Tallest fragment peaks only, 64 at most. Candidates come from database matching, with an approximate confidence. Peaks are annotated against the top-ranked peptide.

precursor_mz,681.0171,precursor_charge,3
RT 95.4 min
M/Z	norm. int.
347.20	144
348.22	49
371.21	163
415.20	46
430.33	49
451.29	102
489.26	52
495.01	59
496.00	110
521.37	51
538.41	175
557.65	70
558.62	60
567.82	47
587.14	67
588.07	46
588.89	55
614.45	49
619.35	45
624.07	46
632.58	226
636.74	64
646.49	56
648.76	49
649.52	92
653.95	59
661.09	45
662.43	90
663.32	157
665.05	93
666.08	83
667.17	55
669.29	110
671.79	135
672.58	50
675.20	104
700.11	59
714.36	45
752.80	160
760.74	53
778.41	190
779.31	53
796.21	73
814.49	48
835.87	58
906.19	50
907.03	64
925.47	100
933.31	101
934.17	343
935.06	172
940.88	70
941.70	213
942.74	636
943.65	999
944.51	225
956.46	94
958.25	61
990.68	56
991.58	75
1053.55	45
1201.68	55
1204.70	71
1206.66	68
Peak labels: 489.26 (y4), 430.33 (y7(2+)), 495.01 (y8(2+)), 632.58 (y10(2+)), 521.37 (b2), 649.52 (b3), 778.41 (b4), 925.47 (b5), 1053.55 (b6), 934.17 (b13(2+)), 714.36 (y6-NH3), 675.20 (parent-H2O(3+)), 779.31 (b4 M+1)
Top candidate: [TMTpro]-SEQEFQEQLESARR, probability 0.99
PTMs: a TMTpro tag on the N-terminus | Formula: C79[13C]7H138N24[15N]2O31 | Calculated mass: 2040.0197 Da | Precursor error: +4.8 ppm | Share of listed intensity explained: 20% | Source protein: Methylcrotonoyl-CoA carboxylase subunit alpha, mitochondrial (MCCC1, Q96RQ3) | Location: 220-233 | Neutral mass: 2040.029 Da

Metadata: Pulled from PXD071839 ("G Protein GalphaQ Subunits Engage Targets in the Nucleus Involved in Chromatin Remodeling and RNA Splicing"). The sample was prepared from Homo sapiens. Sample details: strain: HEK293A; material: cells; extract: streptavidin pulldown of biotinylated proteins; multiplexed conditions: Galphaq(Q209L)-TurboID, Galphaq(wild type)-TurboID, TurboID-CaaX control. The peptides result from digestion with trypsin. Mass spectrometer: Orbitrap Fusion. Fragmentation method: CID. The fragment scans are low resolution (about ±0.5 m/z).